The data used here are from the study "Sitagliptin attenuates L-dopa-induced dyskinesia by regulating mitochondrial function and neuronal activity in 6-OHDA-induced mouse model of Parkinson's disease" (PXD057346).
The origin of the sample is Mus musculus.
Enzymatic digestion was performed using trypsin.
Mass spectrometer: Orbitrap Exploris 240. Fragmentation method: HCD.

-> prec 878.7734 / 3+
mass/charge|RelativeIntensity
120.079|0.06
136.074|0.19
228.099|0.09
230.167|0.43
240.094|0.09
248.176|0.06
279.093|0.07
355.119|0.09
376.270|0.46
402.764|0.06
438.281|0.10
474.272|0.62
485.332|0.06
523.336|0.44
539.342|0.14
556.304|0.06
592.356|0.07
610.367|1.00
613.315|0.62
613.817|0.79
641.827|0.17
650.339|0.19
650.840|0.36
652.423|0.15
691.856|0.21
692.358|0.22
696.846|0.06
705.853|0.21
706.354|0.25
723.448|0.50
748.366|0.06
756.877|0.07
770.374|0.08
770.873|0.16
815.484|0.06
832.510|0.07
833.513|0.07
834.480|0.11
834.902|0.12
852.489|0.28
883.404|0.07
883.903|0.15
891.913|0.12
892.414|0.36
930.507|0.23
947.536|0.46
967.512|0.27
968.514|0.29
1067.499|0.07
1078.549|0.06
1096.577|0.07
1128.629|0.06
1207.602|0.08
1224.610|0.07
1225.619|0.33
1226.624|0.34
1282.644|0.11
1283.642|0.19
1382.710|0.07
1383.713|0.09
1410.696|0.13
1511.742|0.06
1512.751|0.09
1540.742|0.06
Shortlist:
* [TMT6plex]-VRALYDYDGQEQDELSFK[TMT6plex], probability 0.99
Chemical formula: C112[13C]8H182N26[15N]2O38
Mass error: -15.0 ppm
Source protein: Protein kinase C and casein kinase substrate in neurons protein 1 (Pacsin1, Q61644)
Position in protein: 387-404
Precursor neutral mass: 2633.298 Da
Order not fixed by the main ion series: V1-R2, A3-Y5, Y7-D8
Assigned peaks: 610.367 (y3+), 613.817 (b8++ isotope), 613.315 (b8++), 474.272 (b6++), 723.448 (y4+), 947.536 (b6+), 376.270 (y1+), 523.336 (y2+), 230.167 (cleaved tag), 1226.624 (b8+ isotope), 1225.619 (b8+), 968.514 (y6+ isotope), 852.489 (y5+), 967.512 (y6+), 706.354 (b10++ isotope), 930.507 (b6-NH3+), 705.853 (b10++), 136.074 (Y immonium), 641.827 (b9++), 652.423 (b4-NH3+), 883.903 (b13-NH3++ isotope), 539.342 (b3-NH3+), 1410.696 (b10+), 891.913 (b13++), 834.480 (y5-H2O+), 1282.644 (b9+), 1383.713 (a10+ isotope), 770.374 (b11++), 1207.602 (b8-H2O+), 883.404 (b13-NH3++), 592.356 (y3-H2O+), 1224.610 (y8+), 279.093 (int(YD)), 832.510 (b5+), 1382.710 (a10+), 485.332 (b2+), 1078.549 (y7-NH3+), 815.484 (b5-NH3+), 696.846 (b10-H2O++), 120.079 (F immonium)